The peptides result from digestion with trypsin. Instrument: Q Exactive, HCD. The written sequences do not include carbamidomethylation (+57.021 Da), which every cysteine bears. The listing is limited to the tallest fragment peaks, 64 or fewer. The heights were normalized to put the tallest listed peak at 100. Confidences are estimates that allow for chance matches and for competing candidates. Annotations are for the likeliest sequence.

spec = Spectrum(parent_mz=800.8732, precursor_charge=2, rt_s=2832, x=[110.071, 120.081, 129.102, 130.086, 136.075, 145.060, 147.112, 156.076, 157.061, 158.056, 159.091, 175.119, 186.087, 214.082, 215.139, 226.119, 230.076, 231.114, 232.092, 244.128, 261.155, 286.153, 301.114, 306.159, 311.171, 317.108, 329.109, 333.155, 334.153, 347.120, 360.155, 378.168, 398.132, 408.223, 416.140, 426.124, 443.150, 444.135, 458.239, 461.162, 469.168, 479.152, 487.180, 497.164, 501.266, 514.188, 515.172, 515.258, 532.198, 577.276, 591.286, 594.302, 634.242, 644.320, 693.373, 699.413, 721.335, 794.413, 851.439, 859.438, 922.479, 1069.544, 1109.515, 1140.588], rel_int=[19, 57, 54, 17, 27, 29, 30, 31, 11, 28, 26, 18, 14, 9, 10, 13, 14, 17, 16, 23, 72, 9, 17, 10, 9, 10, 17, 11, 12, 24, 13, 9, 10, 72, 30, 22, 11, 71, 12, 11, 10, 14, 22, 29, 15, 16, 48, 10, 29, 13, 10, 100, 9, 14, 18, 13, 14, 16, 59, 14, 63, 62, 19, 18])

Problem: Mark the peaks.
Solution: {"y1": 147.112, "y2": 261.155, "y3": 408.223, "y4": 594.302, "y5": 693.373, "y6": 794.413, "y7": 851.439, "y8": 922.479, "y9": 1069.544, "y10": 1140.588, "b2": 145.060, "b3": 232.092, "b4": 347.120, "b5": 461.162, "b6": 532.198, "y1-H2O": 129.102, "y1-NH3": 130.086, "y2-NH3": 244.128, "y4-NH3": 577.276, "b3-H2O": 214.082, "b4-H2O": 329.109, "b5-H2O": 443.150, "b5-NH3": 444.135, "b6-H2O": 514.188, "b6-NH3": 515.172, "internal NA": 186.087, "internal DN": 230.076, "internal VW": 286.153, "internal DNA": 301.114, "internal WF-CO": 306.159, "internal SDN": 317.108, "internal NAF": 333.155, "internal WF": 334.153, "imm(F)": 120.081, "imm(W)": 159.091}

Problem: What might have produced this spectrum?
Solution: SGSDNAFAGTVWFNK [very strong, 99%]

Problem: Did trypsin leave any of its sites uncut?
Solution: None.

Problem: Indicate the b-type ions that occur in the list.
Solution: b2, b3, b4, b5 and b6.